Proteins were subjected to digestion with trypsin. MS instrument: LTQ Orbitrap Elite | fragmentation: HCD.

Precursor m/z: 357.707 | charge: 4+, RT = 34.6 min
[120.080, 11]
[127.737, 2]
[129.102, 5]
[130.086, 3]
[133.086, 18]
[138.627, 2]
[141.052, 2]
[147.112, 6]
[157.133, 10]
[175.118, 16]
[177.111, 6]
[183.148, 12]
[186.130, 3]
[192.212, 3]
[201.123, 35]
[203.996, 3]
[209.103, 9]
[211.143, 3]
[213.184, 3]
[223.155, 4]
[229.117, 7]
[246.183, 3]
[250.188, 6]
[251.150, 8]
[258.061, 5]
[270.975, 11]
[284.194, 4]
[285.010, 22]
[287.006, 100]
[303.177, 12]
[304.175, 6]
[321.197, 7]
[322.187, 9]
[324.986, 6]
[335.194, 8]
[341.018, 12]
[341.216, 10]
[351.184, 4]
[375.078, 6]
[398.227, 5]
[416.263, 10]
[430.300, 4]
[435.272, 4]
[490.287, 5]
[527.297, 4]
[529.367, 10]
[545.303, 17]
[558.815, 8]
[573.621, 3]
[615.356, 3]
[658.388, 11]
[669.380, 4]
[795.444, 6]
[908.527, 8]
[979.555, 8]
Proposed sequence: TPLHALHIELGAR - 65% or TPLHALHLELGAR - 30%
Measured neutral mass: 1426.799 Da
Peak identities, taking the likeliest candidate:
y1	175.118
a3	284.194
y3	303.177
int(LHA)	322.187
y7++	398.227
y4	416.263
int(LHAL)	435.272
y9++	490.287
y5-H2O	527.297
y5	545.303
y10++	558.815
y11++	615.356
y6	658.388
int(PLHALH)	669.380
y7	795.444
y8	908.527